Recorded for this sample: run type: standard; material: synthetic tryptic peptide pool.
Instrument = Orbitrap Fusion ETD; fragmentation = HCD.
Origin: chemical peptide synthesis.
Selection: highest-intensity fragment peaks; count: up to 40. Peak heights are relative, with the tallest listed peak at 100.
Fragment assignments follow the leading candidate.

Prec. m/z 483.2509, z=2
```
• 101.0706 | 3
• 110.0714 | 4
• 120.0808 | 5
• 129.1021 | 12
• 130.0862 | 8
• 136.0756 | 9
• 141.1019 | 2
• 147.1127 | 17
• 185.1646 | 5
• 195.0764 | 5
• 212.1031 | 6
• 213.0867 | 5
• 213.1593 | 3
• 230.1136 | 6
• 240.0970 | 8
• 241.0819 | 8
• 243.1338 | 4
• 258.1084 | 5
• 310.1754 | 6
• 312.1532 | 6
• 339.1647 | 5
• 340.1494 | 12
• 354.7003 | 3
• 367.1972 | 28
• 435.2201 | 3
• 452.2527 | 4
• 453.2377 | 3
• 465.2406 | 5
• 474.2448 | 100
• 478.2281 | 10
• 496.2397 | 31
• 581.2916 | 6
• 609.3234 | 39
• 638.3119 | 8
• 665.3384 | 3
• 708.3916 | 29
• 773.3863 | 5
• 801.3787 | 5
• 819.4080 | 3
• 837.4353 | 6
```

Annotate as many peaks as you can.
474.24 p-H2O++, 609.32 y(5), 496.24 y(4), 708.39 y(6), 367.20 y(3), 147.11 y(1), 129.10 y(1)-H2O, 340.15 b(3)-NH3, 478.23 y(4)-H2O, 136.08 Y immonium, 638.31 b(6)-H2O, 130.09 y(1)-NH3, 240.10 b(2)-H2O, 241.08 b(2)-NH3, 230.11 a(2), 837.44 y(7), 581.29 b(5)-H2O, 310.18 y(2), 801.38 b(7)-H2O, 258.11 b(2), 185.16 int VL-CO, 339.16 b(3)-H2O, 243.13 int LE, 452.25 b(4)-H2O, 453.24 b(4)-NH3, 101.07 a(1), 354.70 y(6)++, 213.16 int VL

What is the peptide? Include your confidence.
QEVLEGYK (99%)

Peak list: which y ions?
y1, y2, y3, y4, y5, y6 and y7.

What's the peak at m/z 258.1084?
At m/z 258.1084 the ion is b(2), which denotes the first 2 residues (QE), charge 1+.

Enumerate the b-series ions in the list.
b2.

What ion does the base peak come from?
The identity of the m/z 474.2448 peak is p-H2O++: the whole peptide after loss of water.